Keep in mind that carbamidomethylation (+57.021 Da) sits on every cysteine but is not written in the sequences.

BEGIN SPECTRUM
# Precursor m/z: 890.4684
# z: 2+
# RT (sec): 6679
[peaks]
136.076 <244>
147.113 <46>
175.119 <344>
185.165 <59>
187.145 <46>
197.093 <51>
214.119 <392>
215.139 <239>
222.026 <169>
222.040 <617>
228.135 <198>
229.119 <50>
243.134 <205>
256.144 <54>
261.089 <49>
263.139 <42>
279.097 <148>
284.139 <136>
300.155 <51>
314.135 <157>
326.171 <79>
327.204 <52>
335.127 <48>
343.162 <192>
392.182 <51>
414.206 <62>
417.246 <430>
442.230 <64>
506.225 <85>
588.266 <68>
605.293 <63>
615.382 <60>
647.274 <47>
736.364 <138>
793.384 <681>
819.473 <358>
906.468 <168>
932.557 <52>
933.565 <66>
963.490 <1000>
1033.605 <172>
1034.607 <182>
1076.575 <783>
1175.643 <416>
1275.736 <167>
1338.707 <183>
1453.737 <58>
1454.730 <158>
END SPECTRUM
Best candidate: VNLDYVLGIGGFDLER
Assignment confidence: 99%
PTMs: none
Calculated monoisotopic mass: 1778.9203 Da
Bond coverage: 11 of 15
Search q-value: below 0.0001
From protein: COBW domain-containing protein 1 (KK1_008156, A0A151U838)
Residues: 283-298
Taxon: Cajanus cajan
Observed mass: 1778.922 Da
Assigned peaks: y1 = 175.119 | y3 = 417.246 | y6 = 736.364 | y7 = 793.384 | y8 = 906.468 | y9 = 963.490 | y10 = 1076.575 | y11 = 1175.643 | y12 = 1338.707 | y13 = 1453.737 | b2 = 214.119 | b3 = 327.204 | b4 = 442.230 | b5 = 605.293 | b2-17 = 197.093 | b5-17 = 588.266 | int(LE-28) = 215.139 | int(NL) = 228.135 | int(LD) = 229.119 | int(LE) = 243.134 | int(YV) = 263.139 | int(DY) = 279.097 | int(NLD) = 343.162 | int(LDY) = 392.182 | int(NLDY) = 506.225 | immonium Y = 136.076

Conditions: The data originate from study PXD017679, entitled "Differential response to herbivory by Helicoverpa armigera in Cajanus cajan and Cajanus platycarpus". The specimen is from Cajanus cajan. Sample conditions: material: leaf. The peptides come from proteins digested with trypsin. Acquisition was done on Q Exactive HF.